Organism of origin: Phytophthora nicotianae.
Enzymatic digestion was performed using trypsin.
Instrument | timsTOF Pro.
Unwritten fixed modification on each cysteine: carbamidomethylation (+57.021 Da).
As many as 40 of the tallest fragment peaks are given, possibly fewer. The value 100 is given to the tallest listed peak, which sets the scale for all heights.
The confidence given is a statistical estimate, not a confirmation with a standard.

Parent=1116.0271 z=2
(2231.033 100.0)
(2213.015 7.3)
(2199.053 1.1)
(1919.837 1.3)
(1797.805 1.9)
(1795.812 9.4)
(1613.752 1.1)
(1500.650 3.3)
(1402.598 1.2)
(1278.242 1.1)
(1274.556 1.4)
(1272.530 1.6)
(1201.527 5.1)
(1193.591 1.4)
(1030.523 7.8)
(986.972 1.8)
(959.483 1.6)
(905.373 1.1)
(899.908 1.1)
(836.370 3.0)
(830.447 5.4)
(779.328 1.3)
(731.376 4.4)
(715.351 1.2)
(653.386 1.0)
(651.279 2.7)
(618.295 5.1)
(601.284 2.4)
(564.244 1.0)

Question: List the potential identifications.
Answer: GSNPYVIVEAYTTGQSCAADK (high)

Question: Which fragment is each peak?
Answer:
y(5)	564.244
b(6)	618.295
y(6)	651.279
b(7)	731.376
y(7)	779.328
b(8)	830.447
y(8)	836.370
b(9)	959.483
y(18) 2+	986.972
b(10)	1030.523
b(11)	1193.591
y(11)	1201.527
y(12)	1272.530
y(14)	1500.650
y(15)	1613.752
prec	2231.033

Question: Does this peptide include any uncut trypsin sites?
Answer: No.

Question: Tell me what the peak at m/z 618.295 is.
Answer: At m/z 618.295 the ion is b(6), which denotes the first 6 residues (GSNPYV), charge 1+.